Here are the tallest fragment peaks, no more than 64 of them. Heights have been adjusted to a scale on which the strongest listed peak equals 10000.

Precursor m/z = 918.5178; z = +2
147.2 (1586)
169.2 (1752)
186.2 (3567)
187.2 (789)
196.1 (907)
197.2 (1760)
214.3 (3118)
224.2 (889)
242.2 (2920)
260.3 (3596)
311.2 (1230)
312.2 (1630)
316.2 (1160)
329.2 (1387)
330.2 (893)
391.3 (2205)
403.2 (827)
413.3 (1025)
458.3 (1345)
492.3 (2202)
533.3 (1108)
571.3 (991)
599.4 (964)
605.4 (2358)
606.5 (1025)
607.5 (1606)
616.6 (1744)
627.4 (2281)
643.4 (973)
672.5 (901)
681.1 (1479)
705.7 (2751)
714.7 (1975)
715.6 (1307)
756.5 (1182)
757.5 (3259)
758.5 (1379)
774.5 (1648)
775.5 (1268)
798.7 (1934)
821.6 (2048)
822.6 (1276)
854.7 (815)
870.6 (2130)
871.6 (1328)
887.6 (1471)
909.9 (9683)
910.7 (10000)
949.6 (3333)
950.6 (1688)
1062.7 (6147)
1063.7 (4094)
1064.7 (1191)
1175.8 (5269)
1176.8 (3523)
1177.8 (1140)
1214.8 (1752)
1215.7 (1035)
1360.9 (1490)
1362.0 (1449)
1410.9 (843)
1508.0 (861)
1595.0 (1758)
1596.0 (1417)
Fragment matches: 147.2 = y1 +K, 260.3 = y2 +L, 391.3 = y3 +M, 492.3 = y4 +T, 605.4 = y5 +L, 821.6 = y7 +TD, 949.6 = y8 +Q, 1062.7 = y9 +I, 1175.8 = y10 +I, 1360.9 = y11 +K(cam), 681.1 = y11++, 1508.0 = y12 +F, 1595.0 = y13 +S, 854.7 = y14++ +L, 242.2 = b2 +QL, 329.2 = b3 +S, 774.5 = b6 +FK(cam)I, 887.6 = b7 +I, 616.6 = b10++ +QTD, 224.2 = b2-H2O, 311.2 = b3-H2O, 312.2 = b3-NH3, 458.3 = b4-H2O, 643.4 = b5-H2O, 756.5 = b6-H2O, 757.5 = b6-NH3, 870.6 = b7-NH3, 1214.8 = b10-NH3, 214.3 = a2, 909.9 = precursor-H2O++, 606.5 = y5 isotope, 758.5 = b6-NH3 isotope, 822.6 = y7 isotope, 871.6 = b7-NH3 isotope, 950.6 = y8 isotope, 1063.7 = y9 isotope, 1176.8 = y10 isotope, 1215.7 = b10-NH3 isotope, 1362.0 = y11 isotope, 1596.0 = y13 isotope
Best candidate: QLSFK(cam)IIQTDLTMLK, strong
Modifications: carbamidomethylation on K5
Calculated mass: 1835.0227 Da
Bond coverage: 13 of 14
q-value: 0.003
From protein: Serine/threonine-protein kinase tousled-like 1 (TLK1, Q9UKI8)
Protein's organism: Homo sapiens
Neutral mass: 1835.021 Da
Residues the ladder does not order: T9-D10

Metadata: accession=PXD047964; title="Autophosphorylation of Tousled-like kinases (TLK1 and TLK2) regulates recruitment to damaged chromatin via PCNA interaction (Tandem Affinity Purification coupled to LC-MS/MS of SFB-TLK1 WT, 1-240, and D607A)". Sample organism: Homo sapiens. The sample: strain: HEK293T; material: cells; treatment: tandem affinity purification with SFB-TLK1 bait; extract: streptavidin and S-protein affinity purified complexes. For digestion, trypsin was used. For these measurements the instrument was Orbitrap Fusion Lumos. Fragments were measured at unit resolution, so match them within 0.5 m/z.